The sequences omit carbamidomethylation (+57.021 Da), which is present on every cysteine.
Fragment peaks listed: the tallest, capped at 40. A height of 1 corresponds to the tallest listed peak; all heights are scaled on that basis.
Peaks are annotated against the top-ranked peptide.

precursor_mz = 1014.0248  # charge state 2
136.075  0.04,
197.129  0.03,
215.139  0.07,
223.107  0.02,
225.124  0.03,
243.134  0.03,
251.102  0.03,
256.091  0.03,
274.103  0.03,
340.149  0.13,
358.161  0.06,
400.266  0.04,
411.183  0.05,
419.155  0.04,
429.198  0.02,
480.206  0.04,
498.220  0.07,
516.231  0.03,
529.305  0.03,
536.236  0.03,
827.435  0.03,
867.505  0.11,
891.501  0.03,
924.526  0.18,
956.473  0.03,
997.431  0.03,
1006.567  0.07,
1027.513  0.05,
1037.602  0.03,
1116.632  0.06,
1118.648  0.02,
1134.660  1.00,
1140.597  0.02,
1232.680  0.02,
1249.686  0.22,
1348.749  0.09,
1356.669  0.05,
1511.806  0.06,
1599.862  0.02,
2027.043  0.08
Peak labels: 400.266 (y3), 529.305 (y4), 867.505 (y7), 924.526 (y8), 1037.602 (y9), 1134.660 (y10), 1249.686 (y11), 1348.749 (y12), 1511.806 (y13), 243.134 (b2), 358.161 (b3), 429.198 (b4), 516.231 (b5), 1116.632 (y10-H2O), 1232.680 (y11-NH3), 225.124 (b2-H2O), 340.149 (b3-H2O), 411.183 (b4-H2O), 498.220 (b5-H2O), 215.139 (a2), 2027.043 (precursor), 223.107 (internal SY-CO), 251.102 (internal SY), 256.091 (internal DAS-H2O), 274.103 (internal DAS), 136.075 (immonium Y)
Best hit: EIDASYVDPLGPQIERPK, confident
Mods: none
Formula: C90H143N23O30
Calculated monoisotopic mass: 2026.0371 Da
Cleavages seen: 12 of 17
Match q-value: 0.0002

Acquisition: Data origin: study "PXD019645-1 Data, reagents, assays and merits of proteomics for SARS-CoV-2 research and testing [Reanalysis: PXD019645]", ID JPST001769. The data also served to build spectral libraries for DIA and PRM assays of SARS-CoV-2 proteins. enzyme=trypsin. These spectra were measured on Orbitrap Fusion Lumos.